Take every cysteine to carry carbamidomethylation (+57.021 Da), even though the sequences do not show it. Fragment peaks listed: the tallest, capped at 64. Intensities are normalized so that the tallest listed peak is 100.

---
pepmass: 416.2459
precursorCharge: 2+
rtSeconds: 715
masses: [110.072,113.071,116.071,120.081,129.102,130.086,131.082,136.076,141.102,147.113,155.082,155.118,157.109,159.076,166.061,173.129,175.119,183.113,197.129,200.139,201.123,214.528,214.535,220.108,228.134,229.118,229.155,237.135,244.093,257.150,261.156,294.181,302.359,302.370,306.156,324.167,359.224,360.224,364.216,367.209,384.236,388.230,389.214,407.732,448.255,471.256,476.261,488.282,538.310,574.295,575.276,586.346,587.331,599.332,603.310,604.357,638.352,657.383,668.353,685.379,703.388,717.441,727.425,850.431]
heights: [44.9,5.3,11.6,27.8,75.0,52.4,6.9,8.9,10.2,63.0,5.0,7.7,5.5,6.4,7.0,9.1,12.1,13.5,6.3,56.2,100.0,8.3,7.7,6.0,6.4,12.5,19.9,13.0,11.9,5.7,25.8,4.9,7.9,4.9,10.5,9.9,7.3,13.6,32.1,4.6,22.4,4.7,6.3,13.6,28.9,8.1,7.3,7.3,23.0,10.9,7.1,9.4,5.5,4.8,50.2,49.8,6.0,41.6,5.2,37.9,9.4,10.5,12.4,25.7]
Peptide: NIRPGFK 0.98
Error: +1.2 ppm
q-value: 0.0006
Measured neutral mass: 830.477 Da
Fragment assignments: 147.113 y1; 294.181 y2; 448.255 y4; 604.357 y5; 717.441 y6; 359.224 y6++; 228.134 b2; 384.236 b3; 538.310 b5; 685.379 b6; 129.102 y1-H2O; 130.086 y1-NH3; 587.331 y5-NH3; 367.209 b3-NH3; 668.353 b6-NH3; 200.139 a2; 657.383 a6; 407.732 parent-NH3++; 120.081 imm. F

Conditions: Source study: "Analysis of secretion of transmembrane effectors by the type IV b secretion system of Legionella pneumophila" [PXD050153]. The sample was obtained from Legionella pneumophila. The peptides result from digestion with trypsin. Mass spectrometer Q Exactive, fragmentation HCD.